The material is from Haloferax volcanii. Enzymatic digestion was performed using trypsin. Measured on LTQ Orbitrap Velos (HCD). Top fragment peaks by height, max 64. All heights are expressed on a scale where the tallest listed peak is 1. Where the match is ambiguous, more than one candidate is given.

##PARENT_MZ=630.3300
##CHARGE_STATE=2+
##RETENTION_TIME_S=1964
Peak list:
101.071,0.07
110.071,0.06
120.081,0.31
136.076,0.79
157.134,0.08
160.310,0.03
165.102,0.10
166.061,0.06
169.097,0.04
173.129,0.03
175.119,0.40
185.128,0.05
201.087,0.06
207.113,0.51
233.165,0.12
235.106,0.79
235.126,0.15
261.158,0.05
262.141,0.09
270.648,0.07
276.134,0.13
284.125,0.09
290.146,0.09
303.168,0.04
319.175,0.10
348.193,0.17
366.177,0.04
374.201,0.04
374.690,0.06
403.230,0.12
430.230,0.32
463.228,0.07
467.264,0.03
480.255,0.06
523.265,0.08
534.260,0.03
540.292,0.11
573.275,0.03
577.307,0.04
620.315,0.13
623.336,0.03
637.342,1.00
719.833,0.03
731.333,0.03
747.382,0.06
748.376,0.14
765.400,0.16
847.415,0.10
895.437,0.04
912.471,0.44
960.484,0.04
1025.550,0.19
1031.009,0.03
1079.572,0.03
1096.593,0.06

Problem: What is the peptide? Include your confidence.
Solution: YALFQPHLDR, 0.99

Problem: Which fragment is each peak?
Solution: 101.071 imm Q | 110.071 imm H | 120.081 imm F | 136.076 imm Y | 157.134 internal AL-CO | 175.119 y1 | 185.128 internal AL | 207.113 a2 | 233.165 internal LF-CO | 235.106 b2 | 261.158 internal LF | 276.134 internal FQ | 290.146 y2 | 319.175 y5(2+) | 348.193 b3 | 366.177 internal HLD | 374.201 y6-H2O(2+) | 374.690 y6-NH3(2+) | 403.230 y3 | 463.228 internal PHLD | 523.265 y4-NH3 | 540.292 y4 | 620.315 y5-NH3 | 637.342 y5 | 747.382 y6-H2O | 748.376 y6-NH3 | 765.400 y6 | 895.437 y7-NH3 | 912.471 y7 | 1025.550 y8 | 1079.572 y9-NH3 | 1096.593 y9

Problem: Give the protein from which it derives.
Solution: Dihydrofolate reductase HdrA (hdrA, P15093), residues 106 to 115.

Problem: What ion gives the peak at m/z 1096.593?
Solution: The ion y9 gives the peak at m/z 1096.593; it corresponds to the last 9 residues (ALFQPHLDR), charge 1+.